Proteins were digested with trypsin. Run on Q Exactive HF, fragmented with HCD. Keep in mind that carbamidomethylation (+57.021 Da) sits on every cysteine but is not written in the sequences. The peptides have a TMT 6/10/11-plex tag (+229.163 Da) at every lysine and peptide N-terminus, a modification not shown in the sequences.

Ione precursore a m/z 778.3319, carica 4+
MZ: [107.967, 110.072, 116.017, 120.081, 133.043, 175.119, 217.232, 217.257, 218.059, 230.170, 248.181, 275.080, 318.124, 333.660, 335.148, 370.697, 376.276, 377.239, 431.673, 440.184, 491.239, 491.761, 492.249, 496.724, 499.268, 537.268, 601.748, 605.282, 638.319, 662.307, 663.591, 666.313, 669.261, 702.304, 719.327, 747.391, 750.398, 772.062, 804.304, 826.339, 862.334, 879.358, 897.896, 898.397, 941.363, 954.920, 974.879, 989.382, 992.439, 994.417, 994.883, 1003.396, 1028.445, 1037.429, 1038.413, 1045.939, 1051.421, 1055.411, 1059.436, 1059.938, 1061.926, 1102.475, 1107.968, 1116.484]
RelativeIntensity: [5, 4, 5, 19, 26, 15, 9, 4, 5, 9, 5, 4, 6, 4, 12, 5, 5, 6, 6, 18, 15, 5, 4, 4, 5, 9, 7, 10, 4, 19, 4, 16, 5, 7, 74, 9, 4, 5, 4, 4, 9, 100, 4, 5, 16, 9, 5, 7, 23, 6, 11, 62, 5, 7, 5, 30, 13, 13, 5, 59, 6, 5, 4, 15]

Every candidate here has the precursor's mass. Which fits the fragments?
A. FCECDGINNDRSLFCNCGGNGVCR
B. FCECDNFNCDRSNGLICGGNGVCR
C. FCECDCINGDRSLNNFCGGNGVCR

It's B: FCECDNFNCDRSNGLICGGNGVCR.

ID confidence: 0.99
Marked peaks: y8 = 879.358; y7 = 719.327; b14(2+) = 1003.396; b15(2+) = 1059.938; C(cam) immonium = 133.043; y9 = 992.439; y6 = 662.307; F immonium = 120.081; y8(2+) = 440.184; b3 = 666.313; b5 = 941.363; y4 = 491.239; b16(2+) = 1116.484; y1 = 175.119; b15-NH3(2+) = 1051.421; b6 = 1055.411; y2 = 335.148; b14-NH3(2+) = 994.883; y5 = 605.282; y17(2+) = 954.920; b2 = 537.268; y8-NH3 = 862.334; whole tag = 230.170; y7-NH3 = 702.304; b1 = 377.239; y8-NH3(2+) = 431.673; y2-NH3 = 318.124; int. CG = 218.059; y18(2+) = 1028.445; y16(2+) iso1 = 898.397; b13(2+) = 974.879; int. NC = 275.080; b4 = 826.339; y16(2+) = 897.896; a3 = 638.319; b16-NH3(2+) = 1107.968; y9(2+) = 496.724